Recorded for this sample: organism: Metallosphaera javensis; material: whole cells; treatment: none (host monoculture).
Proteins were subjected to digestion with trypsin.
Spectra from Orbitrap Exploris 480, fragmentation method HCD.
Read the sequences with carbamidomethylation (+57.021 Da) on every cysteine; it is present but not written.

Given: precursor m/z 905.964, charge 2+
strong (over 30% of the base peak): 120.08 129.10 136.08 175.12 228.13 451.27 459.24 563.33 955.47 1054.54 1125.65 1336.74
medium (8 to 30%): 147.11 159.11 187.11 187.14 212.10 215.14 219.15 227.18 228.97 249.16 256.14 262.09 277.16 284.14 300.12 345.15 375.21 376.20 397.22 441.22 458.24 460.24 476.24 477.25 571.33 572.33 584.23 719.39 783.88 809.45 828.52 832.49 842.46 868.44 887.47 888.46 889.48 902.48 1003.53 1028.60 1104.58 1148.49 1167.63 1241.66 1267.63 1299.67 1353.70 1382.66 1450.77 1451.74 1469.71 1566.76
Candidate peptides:
#1 VSSSPWIVSSATLDYAK | 99%
Modified residues: none
Share of listed intensity explained: 24%
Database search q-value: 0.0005
Residues whose order the peaks leave open: V1-S2, S10-A16
Peak labels: 129.10 is y1-H2O | 136.08 is imm Y | 147.11 is y1 | 159.11 is a2 | 187.11 is b2 | 397.22 is int PWI | 868.44 is y8 | 955.47 is y9 | 1054.54 is y10 | 1167.63 is y11 | 1353.70 is y12 | 1450.77 is y13